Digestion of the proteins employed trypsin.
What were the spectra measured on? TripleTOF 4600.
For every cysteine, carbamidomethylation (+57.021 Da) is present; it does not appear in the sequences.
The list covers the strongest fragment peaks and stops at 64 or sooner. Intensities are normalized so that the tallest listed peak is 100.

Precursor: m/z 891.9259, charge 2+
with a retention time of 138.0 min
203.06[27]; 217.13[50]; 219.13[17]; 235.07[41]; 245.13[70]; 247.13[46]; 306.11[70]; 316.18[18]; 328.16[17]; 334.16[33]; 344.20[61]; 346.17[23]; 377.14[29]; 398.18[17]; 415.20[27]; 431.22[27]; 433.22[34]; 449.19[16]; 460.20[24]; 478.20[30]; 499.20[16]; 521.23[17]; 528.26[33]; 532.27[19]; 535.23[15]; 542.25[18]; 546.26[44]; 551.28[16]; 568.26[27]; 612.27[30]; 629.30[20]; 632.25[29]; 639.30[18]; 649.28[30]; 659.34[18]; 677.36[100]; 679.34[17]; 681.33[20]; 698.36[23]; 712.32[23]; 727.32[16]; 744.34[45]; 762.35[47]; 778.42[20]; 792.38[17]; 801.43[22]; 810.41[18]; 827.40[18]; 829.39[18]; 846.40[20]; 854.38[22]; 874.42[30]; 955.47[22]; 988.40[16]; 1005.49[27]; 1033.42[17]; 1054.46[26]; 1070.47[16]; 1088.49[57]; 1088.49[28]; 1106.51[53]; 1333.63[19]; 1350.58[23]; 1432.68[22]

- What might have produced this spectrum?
  SM(ox)AATGNLENTPFVSDL
Confidence: secure

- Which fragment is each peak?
  b2 = 235.07, y2 = 247.13, b3 = 306.11, y3 = 334.16, int PFV = 344.20, int TPF = 346.17, b4 = 377.14, y4 = 433.22, b5 = 478.20, y6-H2O = 659.34, y6 = 677.36, b8-H2O = 744.34, b8 = 762.35, y8-H2O = 874.42, b10-NH3 = 988.40, b11-H2O = 1088.49, b13 = 1350.58

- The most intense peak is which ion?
  m/z 677.36, ion y6, the last 6 residues (PFVSDL), charge 1+.

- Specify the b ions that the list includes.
  b2, b3, b4, b5, b8 and b13.

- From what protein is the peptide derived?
  Cytochrome b-c1 complex subunit 2, mitochondrial (XELAEV_18047636mg, A0A974H1R4), residues 467 to 483 (not unique: other genes encoding it, 2).

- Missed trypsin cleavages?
  Count: 0.